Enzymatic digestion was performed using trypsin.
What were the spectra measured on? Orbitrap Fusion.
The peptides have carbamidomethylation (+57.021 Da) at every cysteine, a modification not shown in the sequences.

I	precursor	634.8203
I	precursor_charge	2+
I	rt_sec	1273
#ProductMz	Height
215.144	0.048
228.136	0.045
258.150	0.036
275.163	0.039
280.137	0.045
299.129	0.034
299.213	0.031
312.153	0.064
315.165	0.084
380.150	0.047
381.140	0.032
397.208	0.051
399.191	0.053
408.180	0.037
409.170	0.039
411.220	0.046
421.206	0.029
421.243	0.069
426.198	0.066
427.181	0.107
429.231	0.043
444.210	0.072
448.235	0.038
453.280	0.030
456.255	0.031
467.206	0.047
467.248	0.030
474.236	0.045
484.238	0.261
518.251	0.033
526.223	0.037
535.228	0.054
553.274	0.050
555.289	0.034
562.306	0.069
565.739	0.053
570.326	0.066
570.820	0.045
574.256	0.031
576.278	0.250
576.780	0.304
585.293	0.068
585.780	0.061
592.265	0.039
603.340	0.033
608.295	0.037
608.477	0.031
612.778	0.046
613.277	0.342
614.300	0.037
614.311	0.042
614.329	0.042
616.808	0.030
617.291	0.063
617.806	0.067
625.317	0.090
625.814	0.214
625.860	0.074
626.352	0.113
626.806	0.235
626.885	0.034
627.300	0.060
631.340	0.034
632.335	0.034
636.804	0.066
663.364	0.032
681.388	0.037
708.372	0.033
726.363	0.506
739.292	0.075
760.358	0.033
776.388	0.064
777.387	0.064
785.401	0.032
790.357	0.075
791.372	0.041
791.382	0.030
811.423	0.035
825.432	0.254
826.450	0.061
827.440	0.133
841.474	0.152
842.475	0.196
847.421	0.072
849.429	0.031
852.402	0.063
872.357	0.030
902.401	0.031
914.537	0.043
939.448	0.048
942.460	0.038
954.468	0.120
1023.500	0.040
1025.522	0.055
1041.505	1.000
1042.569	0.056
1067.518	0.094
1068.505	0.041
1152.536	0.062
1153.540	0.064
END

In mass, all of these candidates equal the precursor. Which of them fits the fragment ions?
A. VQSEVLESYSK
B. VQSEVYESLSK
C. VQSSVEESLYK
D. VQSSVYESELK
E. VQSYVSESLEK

A
Matched ions (b and y): 12 for A, 8 for B, 5 for C, 5 for D and 5 for E.

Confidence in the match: almost certain, 99%
Peak annotations:
1041.505	y9
726.363	y6
613.277	y5
576.780	y10-17(2+)
484.238	y4
825.432	y7
576.278	y10-18(2+)
625.814	parent-18(2+)
954.468	y8
427.181	b4-17
315.165	b3
444.210	b4
585.293	y10(2+)
426.198	b4-18
1153.540	y10-17 iso1
1152.536	y10-17
397.208	y3
467.206	y4-17
228.136	b2
429.231	internal-SEVL
1023.500	y9-18
785.401	b7